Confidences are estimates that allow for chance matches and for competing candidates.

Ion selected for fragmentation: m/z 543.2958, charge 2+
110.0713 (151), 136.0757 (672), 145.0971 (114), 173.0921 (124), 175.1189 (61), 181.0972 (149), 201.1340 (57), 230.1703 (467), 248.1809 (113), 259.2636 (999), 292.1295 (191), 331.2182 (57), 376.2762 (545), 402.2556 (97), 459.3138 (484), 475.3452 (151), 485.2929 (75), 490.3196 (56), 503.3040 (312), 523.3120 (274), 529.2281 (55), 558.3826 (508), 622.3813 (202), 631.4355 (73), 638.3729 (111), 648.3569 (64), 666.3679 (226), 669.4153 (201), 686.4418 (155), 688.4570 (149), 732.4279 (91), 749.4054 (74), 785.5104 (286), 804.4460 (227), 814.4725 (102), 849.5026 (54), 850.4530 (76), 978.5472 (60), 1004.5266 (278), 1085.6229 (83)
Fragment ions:
* 136.0757 = Imm-Y
* 376.2762 = y1
* 558.3826 = y3-CH4SO
* 459.3138 = y2-CH4SO
* 230.1703 = whole tag
* 523.3120 = y2
* 622.3813 = y3
* 686.4418 = y4-CH4SO
* 173.0921 = b2
* 145.0971 = a2
* 732.4279 = y4-H2O
* 849.5026 = y5-CH4SO
Possible peptides:
* TAYQVM(ox)K(tmt) 98%
Mods: oxidation on M6 and a TMT 6/10/11-plex tag on K7
Chemical formula: C45[13C]4H81N10[15N]O14S
Mass error: -1.8 ppm
Intensity explained: 45%
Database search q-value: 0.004
Protein's organism: Bacillus subtilis
Observed mass: 1084.577 Da
Order not shown by the fragments: T1-A2, Y3-Q4

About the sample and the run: The sample was obtained from Bacillus subtilis PY79. Sample conditions: strain: PY79; material: mature spores; extract: high pH reversed-phase peptide fraction; fraction: 2. Peptides were generated by digestion with trypsin. Run on Orbitrap Fusion.